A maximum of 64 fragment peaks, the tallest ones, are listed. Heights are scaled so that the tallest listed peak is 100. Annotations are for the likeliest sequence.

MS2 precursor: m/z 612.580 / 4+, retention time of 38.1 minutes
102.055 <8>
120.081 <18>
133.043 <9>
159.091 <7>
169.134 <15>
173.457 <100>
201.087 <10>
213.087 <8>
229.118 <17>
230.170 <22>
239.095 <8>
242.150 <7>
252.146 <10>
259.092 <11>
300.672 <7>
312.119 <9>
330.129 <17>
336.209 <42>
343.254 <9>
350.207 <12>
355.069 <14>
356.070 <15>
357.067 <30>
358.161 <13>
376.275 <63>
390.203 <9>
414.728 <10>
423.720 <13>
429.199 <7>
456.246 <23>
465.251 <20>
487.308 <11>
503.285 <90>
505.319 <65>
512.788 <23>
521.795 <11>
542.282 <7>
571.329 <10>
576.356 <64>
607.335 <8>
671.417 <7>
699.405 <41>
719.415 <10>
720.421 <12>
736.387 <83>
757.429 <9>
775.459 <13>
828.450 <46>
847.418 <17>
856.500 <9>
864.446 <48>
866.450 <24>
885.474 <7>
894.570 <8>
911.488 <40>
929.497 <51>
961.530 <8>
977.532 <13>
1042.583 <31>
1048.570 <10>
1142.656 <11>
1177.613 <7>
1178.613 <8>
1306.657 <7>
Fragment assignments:
* 503.285 = b2
* 736.387 = y4
* 505.319 = y2
* 576.356 = y3
* 376.275 = y1
* 929.497 = b6
* 864.446 = y5
* 828.450 = b5
* 699.405 = b4
* 911.488 = b6-H2O
* 1042.583 = b7
* 230.170 = cleaved tag
* 330.129 = EEA internal
* 229.118 = VE internal
* 847.418 = y5-NH3
* 423.720 = y5-H2O²⁺
* 977.532 = y6
* 358.161 = VEE internal
* 259.092 = EE internal
* 487.308 = y2-H2O
* 1048.570 = y7
* 201.087 = EA internal
* 133.043 = imm(C(cam))
* 312.119 = EEA-H2O internal
* 343.254 = b1
* 102.055 = imm(E)
* 1178.613 = y8 M+1
* 671.417 = a4
* 429.199 = VEEA internal
* 242.150 = IQ internal
* 1306.657 = y9
* 1177.613 = y8
Plausible peptides: {"[+229.1629]-IC[+57.0215]PVETLVEEAIQC[+57.0215]AEK[+229.1629]": "almost certain, 99%"}
PTMs: a TMT 6/10/11-plex tag on the N-terminus, carbamidomethylation on C2, carbamidomethylation on C14 and a TMT 6/10/11-plex tag on K17; Intensity explained: 62%; Bond coverage: 15 of 16; Protein: Enoyl-CoA hydratase, mitochondrial (ECHS1, P30084); Species: Homo sapiens; Stretches of unproven order: P3-V4

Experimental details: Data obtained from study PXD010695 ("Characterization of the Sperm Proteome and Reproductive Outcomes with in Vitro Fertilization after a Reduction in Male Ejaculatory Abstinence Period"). Derived from Homo sapiens. Conditions of this sample: material: sperm from semen; clinical group: normal. Digested with trypsin. Tandem mass spectra were obtained on Orbitrap Fusion by means of HCD fragmentation.